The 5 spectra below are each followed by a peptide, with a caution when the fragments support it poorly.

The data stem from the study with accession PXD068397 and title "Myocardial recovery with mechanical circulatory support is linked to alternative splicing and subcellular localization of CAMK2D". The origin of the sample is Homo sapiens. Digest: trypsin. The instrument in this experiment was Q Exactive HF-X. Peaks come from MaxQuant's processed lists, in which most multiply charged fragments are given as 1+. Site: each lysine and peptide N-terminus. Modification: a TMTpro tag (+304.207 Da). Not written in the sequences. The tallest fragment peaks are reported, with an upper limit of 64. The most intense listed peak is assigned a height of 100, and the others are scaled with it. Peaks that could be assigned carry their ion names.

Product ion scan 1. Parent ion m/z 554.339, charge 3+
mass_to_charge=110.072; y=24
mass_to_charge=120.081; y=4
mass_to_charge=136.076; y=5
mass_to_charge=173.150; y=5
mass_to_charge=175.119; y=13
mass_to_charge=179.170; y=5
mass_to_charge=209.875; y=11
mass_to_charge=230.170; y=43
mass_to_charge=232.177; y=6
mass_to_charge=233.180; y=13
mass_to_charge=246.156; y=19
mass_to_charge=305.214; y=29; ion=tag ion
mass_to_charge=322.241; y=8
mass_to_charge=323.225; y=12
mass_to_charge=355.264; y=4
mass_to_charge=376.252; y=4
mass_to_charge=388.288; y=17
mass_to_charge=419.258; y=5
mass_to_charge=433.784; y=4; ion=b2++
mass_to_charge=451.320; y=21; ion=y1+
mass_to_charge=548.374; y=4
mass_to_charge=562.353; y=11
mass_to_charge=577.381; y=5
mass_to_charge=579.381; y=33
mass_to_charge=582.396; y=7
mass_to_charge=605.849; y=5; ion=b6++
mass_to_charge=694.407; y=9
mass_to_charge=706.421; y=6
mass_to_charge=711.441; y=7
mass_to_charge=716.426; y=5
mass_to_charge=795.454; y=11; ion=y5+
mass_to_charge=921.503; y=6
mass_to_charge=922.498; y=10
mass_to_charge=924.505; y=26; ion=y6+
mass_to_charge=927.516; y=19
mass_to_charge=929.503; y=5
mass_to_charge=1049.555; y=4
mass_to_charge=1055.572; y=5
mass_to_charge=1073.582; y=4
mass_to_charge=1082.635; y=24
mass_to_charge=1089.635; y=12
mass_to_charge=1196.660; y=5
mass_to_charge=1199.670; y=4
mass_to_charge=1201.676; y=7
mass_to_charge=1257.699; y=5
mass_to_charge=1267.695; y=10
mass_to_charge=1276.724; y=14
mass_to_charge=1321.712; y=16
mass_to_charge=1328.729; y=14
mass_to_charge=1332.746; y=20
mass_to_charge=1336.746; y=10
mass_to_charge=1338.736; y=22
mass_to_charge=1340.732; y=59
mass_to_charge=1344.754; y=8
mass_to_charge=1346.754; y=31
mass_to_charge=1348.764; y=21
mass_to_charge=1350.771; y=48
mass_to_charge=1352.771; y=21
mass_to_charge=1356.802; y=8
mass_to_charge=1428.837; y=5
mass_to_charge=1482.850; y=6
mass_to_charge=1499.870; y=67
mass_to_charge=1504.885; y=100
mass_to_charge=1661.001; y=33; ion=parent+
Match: KEGESAK [30%]; alternatively NIQATLHQK [5%]

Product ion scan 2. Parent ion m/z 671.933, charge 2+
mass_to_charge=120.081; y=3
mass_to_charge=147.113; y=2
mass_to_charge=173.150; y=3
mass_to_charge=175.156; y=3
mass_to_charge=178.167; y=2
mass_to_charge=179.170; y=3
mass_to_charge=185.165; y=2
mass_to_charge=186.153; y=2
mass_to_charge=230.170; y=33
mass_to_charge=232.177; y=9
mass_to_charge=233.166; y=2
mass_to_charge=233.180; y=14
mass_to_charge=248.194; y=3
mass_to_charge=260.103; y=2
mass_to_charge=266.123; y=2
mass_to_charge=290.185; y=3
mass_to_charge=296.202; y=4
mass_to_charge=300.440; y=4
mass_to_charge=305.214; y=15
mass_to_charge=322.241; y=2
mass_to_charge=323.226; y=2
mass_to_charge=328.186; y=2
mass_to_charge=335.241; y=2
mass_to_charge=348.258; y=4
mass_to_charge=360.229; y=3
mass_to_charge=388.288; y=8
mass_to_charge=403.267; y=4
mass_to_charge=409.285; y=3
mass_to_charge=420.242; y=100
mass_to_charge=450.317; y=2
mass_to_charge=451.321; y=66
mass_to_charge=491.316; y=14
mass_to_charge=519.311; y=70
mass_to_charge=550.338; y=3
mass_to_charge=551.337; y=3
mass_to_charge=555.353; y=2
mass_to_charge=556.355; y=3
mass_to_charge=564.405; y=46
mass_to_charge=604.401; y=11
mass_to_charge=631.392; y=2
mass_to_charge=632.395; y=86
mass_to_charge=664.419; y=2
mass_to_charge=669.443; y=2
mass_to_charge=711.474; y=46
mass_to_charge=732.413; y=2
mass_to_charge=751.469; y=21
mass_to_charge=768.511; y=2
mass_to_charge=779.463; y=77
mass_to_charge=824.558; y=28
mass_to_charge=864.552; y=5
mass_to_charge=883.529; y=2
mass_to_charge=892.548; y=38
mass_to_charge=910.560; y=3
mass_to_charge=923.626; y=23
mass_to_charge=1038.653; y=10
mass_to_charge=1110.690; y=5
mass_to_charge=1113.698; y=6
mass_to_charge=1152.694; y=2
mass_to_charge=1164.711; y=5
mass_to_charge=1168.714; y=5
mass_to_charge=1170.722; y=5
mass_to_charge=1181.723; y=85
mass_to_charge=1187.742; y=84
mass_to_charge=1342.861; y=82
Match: no confident match

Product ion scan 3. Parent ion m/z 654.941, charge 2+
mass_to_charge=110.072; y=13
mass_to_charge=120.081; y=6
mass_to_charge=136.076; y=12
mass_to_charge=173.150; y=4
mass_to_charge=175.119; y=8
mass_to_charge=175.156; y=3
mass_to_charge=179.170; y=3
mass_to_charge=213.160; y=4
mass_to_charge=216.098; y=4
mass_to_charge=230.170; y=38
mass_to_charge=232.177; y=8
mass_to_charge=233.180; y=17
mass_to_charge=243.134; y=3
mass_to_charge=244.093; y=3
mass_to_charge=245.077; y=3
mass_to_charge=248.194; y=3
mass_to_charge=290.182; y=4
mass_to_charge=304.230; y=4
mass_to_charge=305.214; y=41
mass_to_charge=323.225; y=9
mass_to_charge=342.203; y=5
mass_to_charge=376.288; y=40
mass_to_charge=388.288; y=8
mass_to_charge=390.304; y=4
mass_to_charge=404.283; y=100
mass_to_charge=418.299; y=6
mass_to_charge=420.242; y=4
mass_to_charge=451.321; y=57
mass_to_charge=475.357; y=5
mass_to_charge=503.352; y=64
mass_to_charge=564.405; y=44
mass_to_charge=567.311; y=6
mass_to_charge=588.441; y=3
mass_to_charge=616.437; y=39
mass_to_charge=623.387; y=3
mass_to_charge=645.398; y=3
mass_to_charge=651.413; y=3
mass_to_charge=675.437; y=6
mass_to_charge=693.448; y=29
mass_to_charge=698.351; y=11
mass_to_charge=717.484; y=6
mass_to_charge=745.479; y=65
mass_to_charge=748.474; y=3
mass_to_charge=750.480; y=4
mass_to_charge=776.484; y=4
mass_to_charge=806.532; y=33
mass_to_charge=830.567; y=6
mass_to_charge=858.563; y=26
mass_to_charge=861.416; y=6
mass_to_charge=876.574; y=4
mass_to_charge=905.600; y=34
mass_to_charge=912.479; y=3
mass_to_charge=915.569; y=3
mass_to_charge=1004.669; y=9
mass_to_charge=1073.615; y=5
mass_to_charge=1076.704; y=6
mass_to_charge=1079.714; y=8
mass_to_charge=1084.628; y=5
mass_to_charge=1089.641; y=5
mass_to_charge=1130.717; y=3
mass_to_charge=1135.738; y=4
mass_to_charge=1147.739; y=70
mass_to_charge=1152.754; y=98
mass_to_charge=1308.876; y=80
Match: no confident match

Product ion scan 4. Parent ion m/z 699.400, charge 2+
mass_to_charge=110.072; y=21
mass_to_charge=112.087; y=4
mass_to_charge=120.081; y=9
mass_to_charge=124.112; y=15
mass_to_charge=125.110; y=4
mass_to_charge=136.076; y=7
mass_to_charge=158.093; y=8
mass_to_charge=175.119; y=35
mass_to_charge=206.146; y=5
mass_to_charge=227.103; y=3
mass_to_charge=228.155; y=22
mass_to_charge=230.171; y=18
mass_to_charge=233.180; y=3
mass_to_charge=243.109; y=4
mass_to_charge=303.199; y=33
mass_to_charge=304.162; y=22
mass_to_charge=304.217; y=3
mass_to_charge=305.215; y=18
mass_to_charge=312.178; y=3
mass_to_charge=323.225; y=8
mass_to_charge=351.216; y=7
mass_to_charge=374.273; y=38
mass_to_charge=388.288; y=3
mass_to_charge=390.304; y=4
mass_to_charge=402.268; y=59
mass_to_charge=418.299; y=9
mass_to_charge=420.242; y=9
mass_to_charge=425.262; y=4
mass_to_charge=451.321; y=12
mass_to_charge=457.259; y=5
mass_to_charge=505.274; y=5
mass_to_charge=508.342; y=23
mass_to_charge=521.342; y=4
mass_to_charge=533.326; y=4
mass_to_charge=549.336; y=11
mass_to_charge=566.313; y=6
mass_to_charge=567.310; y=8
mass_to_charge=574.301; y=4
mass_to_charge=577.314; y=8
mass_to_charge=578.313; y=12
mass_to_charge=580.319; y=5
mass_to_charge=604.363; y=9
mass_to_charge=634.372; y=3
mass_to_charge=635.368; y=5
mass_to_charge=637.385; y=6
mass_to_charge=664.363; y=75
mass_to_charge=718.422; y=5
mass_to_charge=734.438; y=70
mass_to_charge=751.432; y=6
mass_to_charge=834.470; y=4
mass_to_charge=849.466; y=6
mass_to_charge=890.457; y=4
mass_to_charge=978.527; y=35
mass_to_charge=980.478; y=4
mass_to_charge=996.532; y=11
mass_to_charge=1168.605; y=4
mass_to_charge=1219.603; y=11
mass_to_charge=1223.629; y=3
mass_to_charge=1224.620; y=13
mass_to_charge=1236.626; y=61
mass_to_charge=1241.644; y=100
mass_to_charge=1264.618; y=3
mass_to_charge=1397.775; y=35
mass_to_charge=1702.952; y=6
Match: unidentified

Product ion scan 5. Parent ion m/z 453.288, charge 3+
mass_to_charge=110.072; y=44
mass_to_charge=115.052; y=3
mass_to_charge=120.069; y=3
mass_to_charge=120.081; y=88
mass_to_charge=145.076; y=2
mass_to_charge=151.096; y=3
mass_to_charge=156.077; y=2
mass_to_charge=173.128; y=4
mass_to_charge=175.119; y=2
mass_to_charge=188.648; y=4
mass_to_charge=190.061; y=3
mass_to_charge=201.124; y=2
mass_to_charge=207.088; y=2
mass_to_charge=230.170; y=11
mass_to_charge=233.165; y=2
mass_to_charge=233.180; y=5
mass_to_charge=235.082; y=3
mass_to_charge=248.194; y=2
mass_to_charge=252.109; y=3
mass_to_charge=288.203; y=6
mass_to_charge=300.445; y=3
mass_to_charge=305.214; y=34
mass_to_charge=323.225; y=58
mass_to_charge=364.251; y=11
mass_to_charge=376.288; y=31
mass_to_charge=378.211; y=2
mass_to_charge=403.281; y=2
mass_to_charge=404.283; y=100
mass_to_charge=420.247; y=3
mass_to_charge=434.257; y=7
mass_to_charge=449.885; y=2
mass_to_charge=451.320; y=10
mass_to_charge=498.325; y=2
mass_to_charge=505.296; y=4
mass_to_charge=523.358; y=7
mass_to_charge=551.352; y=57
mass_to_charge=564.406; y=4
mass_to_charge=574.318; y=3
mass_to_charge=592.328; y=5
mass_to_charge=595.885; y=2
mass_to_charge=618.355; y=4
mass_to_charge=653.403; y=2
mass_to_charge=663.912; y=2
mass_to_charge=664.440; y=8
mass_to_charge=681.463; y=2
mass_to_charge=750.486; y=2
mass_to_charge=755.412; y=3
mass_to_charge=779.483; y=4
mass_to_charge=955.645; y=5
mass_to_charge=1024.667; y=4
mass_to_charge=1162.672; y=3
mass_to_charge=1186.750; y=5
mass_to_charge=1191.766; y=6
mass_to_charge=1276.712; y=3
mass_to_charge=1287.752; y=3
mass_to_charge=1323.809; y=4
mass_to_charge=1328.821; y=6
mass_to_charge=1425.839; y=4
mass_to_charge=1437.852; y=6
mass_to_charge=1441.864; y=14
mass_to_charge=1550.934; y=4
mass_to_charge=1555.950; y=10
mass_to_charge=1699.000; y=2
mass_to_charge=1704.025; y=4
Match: none found